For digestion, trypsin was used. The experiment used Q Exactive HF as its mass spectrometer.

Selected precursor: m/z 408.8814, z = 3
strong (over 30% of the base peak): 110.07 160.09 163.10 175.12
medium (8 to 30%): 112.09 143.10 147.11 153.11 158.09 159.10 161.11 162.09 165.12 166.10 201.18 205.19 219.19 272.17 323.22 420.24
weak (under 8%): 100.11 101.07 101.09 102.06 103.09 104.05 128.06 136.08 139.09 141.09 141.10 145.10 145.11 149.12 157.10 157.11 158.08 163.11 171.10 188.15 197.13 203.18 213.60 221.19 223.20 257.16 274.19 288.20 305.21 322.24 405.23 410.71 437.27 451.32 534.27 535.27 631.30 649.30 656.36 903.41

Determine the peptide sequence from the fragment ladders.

The neutral mass calculated from the precursor m/z 408.8814 and charge 3+ is 1223.622 Da.

We read the y series from the C-terminus, starting from water plus a proton (19.018):
y1 175.12: +156.10 = R
y2 274.19: +99.07 = V
y3 405.23: +131.04 = M
y4 534.27: +129.04 = E
y5 649.30: +115.03 = D
Step from the final y ion to the whole peptide (MH+): 575.33 = possibly D + R, after taking off the terminal +304.21

Combined: [575.33]DEMVR. These steps give only the mass of each gap.

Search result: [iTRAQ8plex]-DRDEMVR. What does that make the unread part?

- [iTRAQ8plex]-DR: calculated 575.333, observed 575.33
Total: 1223.624 Da calculated, 1223.622 Da from the precursor.

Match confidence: 99%
Peak annotations: 102.06 (immonium E), 104.05 (immonium M), 112.09 (immonium R-NH3), 157.11 (y1-H2O), 158.09 (y1-NH3), 175.12 (y1), 257.16 (y2-NH3), 274.19 (y2), 305.21 (cleaved tag), 405.23 (y3), 410.71 (b4 2+), 420.24 (b1), 534.27 (y4), 649.30 (y5)